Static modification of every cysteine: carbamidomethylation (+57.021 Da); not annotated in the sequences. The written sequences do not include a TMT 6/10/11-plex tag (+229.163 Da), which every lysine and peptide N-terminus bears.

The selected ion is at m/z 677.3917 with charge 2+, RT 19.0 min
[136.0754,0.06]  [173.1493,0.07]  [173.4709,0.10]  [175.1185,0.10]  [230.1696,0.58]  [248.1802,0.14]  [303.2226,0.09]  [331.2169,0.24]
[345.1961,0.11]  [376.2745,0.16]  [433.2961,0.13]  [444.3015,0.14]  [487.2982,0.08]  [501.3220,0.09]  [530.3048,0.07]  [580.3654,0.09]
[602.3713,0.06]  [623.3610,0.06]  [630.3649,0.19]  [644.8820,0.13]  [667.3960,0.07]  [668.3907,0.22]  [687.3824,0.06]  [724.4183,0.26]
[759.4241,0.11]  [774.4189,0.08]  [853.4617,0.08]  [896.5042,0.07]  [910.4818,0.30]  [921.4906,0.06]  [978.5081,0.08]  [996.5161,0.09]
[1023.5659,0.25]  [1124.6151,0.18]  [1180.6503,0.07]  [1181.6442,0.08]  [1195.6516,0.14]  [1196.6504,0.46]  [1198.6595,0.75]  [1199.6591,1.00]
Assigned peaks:
376.2745,y1 +K
433.2961,y2 +G
580.3654,y3 +F
667.3960,y4 +S
724.4183,y5 +G
853.4617,y6 +E
910.4818,y7 +G
1023.5659,y8 +L
331.2169,b1 +T
444.3015,b2 +L
501.3220,b3 +G
630.3649,b4 +E
687.3824,b5 +G
774.4189,b6 +S
921.4906,b7 +F
978.5081,b8 +G
303.2226,a1
602.3713,a4
668.3907,precursor-H2O++
230.1696,intact tag
Peptide call: TLGEGSFGK
Certainty: near certain
Modified residues: only the fixed ones
Bonds covered: 8 of 8
Protein: non-specific serine/threonine protein kinase (CTHT_0051200, G0SDB6)
Residues: 496-504
Organism: Chaetomium thermophilum
Observed mass: 1352.769 Da

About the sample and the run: Sample: Thermochaetoides thermophila. Digested with trypsin. MS instrument: Q Exactive Plus | fragmentation: HCD.